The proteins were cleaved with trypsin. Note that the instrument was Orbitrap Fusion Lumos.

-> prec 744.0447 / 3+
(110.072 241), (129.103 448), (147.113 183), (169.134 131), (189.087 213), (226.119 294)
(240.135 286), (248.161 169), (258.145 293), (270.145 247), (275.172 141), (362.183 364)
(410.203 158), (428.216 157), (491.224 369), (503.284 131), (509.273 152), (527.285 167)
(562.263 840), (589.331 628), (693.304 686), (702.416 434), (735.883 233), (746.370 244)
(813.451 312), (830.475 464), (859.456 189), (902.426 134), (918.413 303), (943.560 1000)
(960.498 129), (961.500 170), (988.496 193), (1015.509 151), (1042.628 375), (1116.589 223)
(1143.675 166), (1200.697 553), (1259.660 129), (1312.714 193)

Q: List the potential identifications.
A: [Gln->pyro-Glu]-QIHEAMPQPVKELGADVEQK (confidence 99%)

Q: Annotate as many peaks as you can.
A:
* 147.113 = y1
* 275.172 = y2
* 503.284 = y4
* 746.370 = y7
* 859.456 = y8
* 988.496 = y9
* 1116.589 = y10
* 1312.714 = y12
* 362.183 = b3
* 491.224 = b4
* 562.263 = b5
* 693.304 = b6
* 918.413 = b8
* 129.103 = y1-H2O
* 258.145 = y2-NH3
* 110.072 = H immonium
Probable second peptide in the scan: TSVGTVIQIGGNITK [z=2] - b2 189.087, y2 248.161, y6 589.331, y7 702.416, y8 830.475, y9 943.560, y10 1042.628, y11 1143.675, y12 1200.697